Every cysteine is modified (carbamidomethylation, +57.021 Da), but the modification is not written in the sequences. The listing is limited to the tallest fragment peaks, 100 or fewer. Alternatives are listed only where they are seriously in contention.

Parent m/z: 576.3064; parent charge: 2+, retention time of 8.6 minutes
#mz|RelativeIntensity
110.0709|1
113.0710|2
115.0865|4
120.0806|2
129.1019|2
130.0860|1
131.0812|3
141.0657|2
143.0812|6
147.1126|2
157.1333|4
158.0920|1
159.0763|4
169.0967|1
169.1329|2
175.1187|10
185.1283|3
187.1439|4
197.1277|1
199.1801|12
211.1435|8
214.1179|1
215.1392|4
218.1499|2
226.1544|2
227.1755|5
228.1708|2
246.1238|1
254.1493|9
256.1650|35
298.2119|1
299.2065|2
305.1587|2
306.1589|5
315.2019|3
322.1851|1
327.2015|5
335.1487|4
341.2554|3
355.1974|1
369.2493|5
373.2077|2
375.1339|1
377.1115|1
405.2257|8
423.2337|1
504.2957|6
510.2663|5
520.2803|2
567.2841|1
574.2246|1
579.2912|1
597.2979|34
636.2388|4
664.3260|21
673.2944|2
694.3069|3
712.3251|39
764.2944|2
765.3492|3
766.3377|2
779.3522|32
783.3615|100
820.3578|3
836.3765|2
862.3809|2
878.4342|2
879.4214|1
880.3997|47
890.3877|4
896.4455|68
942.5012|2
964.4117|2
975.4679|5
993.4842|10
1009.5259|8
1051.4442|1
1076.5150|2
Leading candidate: AAIIADSSTFR (0.99)
Modified residues: none
Formula: C50H82N14O17
Calculated mass: 1150.5982 Da
Precursor error: +0.0 ppm
Bonds covered: 9 of 10
Precursor neutral mass: 1150.598 Da
Order not fixed by the main ion series: none
Peak assignments: 115.0865: a2, 120.0806: imm. F, 143.0812: b2, 157.1333: internal-AI-CO, 158.0920: y1-NH3, 175.1187: y1, 185.1283: internal-AI, 199.1801: internal-II-CO, 227.1755: internal-II, 228.1708: a3, 256.1650: b3, 298.2119: internal-AII, 305.1587: y2-NH3, 322.1851: y2, 341.2554: a4, 369.2493: b4, 405.2257: y3-H2O, 423.2337: y3, 510.2663: y4, 579.2912: y5-H2O, 597.2979: y5, 712.3251: y6, 765.3492: y7-H2O, 766.3377: y7-NH3, 783.3615: y7, 878.4342: y8-H2O, 879.4214: y8-NH3, 896.4455: y8, 1009.5259: y9

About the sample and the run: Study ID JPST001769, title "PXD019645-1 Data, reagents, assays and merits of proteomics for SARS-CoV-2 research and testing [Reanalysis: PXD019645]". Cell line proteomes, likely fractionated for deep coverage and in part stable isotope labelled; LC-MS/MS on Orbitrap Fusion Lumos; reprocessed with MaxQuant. The protein sample was treated with trypsin for digestion. MS instrument: Orbitrap Fusion Lumos.